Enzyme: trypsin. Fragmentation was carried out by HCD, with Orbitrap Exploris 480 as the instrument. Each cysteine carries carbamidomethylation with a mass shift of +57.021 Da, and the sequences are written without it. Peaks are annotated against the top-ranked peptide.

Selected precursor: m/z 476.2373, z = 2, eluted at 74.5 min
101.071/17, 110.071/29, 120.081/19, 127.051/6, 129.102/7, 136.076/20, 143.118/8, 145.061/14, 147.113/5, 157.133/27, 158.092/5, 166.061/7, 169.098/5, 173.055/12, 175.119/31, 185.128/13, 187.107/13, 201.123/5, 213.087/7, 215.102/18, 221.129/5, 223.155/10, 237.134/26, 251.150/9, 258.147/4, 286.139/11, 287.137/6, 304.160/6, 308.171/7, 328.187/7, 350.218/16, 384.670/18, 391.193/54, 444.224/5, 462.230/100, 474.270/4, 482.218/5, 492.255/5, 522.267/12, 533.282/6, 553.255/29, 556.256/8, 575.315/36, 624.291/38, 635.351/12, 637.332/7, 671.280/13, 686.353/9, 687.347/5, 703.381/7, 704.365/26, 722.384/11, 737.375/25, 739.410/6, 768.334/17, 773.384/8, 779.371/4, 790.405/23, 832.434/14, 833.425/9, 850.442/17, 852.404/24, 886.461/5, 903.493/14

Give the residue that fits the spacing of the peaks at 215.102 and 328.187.
The match is leucine or isoleucine (L/I): gap 113.085, residue mass 113.084.

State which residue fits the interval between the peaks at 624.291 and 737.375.
For a gap of 113.084, the match is leucine or isoleucine (L/I), with residue mass 113.084.

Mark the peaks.
175.12 [y1 +R]; 482.22 [y3 +CF]; 553.26 [y4 +A]; 624.29 [y5 +A]; 737.38 [y6 +L]; 852.40 [y7 +D]; 215.10 [b2 +VD]; 328.19 [b3 +L]; 158.09 [y1-17]; 187.11 [a2]; 120.08 [immonium F]

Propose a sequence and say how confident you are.
VDLAACFR, secure
Looks chimeric with: DGLVHISQLASER, 3+, precursor 475.59. Ions: 173.06 [b2]; 286.14 [b3]; 304.16 [y2]; 391.19 [y3]; 462.23 [y4]; 522.27 [b5]; 575.32 [y5]; 635.35 [b6]; 722.38 [b7]; 790.41 [y7]; 850.44 [b8]; 903.49 [y8]